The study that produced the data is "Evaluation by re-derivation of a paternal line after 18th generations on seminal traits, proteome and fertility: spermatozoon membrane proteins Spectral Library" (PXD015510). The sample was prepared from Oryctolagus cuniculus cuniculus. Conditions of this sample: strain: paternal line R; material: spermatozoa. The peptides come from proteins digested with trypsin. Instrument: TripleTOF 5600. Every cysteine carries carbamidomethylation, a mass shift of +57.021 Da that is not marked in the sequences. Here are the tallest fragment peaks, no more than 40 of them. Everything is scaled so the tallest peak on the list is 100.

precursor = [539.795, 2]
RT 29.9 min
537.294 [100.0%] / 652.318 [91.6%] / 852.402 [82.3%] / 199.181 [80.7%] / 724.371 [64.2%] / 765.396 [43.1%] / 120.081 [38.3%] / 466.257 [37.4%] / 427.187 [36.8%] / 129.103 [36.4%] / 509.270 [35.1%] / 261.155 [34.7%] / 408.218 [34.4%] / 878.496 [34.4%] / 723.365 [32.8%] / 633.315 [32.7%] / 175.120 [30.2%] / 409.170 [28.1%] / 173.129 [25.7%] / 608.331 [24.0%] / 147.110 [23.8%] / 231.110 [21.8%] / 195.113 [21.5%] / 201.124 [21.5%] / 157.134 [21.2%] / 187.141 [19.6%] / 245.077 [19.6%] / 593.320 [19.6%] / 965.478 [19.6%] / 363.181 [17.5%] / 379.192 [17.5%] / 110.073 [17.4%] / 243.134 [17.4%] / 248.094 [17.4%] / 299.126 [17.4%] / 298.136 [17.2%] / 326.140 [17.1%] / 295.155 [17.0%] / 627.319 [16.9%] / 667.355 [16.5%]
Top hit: LLEDVTFNK - very strong
Modifications: none
Monoisotopic mass: 1077.5706 Da
Explained intensity: 31%
Backbone bonds with an ion: 8 of 8
Protein match: Dynein axonemal heavy chain 8 (DNAH8, G1T585)
Residues: 3609-3617
Taxon: Oryctolagus cuniculus
Residues the ladder does not order: none
Annotated peaks:
| m/z | ion |
|---|---|
| 147.110 | y1 |
| 261.155 | y2 |
| 408.218 | y3 |
| 509.270 | y4 |
| 608.331 | y5 |
| 723.365 | y6 |
| 852.402 | y7 |
| 965.478 | y8 |
| 199.181 | a2 |
| 120.081 | imm. F |